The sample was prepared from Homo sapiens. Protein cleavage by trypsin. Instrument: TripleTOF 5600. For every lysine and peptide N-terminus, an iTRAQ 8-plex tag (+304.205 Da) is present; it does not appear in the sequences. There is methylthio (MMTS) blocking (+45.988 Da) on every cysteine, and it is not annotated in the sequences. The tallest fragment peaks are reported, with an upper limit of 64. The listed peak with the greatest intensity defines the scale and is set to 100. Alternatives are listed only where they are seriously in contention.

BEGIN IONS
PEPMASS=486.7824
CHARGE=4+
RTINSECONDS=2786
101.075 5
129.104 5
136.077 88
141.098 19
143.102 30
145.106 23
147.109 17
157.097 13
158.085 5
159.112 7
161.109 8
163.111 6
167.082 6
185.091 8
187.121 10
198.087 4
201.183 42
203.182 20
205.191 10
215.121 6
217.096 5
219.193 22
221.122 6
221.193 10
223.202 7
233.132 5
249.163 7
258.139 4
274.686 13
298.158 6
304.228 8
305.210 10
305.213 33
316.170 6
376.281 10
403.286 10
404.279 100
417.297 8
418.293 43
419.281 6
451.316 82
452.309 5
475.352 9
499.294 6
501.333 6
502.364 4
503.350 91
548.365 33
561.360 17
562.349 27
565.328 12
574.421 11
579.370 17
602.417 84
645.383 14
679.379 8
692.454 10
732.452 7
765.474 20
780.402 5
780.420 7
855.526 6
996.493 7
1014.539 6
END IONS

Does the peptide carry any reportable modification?
Yes, the peptide bears oxidation on M2.

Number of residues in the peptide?
The peptide has 12 residues.

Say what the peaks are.
451.316 y1
418.293 b1
548.365 y2
274.686 y2^2+
565.328 b2
305.210 cleaved tag
679.379 b3
996.493 b6-18
732.452 y4
780.420 b4
1014.539 b6
501.333 b2-64

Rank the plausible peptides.
IM[Oxidation]NTFSVVPSPK [very strong]

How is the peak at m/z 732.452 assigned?
Peak at m/z 732.452, assigned y4: the last 4 residues (PSPK), charge 1+.

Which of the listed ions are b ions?
b1, b2, b3, b4 and b6.